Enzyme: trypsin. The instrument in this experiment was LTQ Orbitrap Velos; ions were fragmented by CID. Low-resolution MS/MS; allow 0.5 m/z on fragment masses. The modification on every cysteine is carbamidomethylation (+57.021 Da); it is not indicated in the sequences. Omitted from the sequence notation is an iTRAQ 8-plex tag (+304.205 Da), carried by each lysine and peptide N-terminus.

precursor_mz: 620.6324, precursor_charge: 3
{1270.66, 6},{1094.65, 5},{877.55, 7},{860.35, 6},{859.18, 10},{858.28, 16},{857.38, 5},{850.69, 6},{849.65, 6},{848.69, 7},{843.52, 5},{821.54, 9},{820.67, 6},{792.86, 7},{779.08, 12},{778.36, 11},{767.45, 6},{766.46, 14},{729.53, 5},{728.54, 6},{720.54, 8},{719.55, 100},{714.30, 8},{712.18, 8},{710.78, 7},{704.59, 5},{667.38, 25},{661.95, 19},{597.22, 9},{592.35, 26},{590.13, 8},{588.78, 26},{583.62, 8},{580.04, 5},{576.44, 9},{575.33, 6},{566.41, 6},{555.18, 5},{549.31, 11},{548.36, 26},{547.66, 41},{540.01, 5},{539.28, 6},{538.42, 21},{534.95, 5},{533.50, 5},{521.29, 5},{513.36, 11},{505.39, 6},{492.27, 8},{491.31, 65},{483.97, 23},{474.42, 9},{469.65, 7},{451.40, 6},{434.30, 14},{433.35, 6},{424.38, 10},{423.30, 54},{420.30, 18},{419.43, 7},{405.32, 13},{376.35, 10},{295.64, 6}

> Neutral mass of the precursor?
Take the m/z, subtract 1.00728, multiply what remains by 3, and you get 1858.875 Da.

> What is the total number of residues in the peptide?
Residues: 12.

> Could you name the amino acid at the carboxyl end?
Arginine, written R.

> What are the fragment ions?
- 423.30: y3 +FTR
- 538.42: y4 +D
- 667.38: y5 +E
- 766.46: y6 +V
- 1270.66: y10
- 434.30: b1 +E
- 419.43: b4++ +RCS
- 483.97: b5++ +E
- 1094.65: b6 +Q
- 547.66: b6++
- 597.22: b7++ +V
- 661.95: b8++ +E
- 719.55: b9++ +D
- 792.86: b10++ +F
- 843.52: b11++ +T
- 405.32: y3-H2O
- 521.29: y4-NH3
- 424.38: y3 M+1
- 539.28: y4 M+1
- 767.45: y6 M+1

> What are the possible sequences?
- ERCSEQVEDFTR (99%)

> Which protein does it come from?
C-x(9)-C motif containing 1 (Cmc1, D3ZTN2, Rattus norvegicus), residues 136 to 147.

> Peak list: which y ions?
y3, y4, y5, y6 and y10.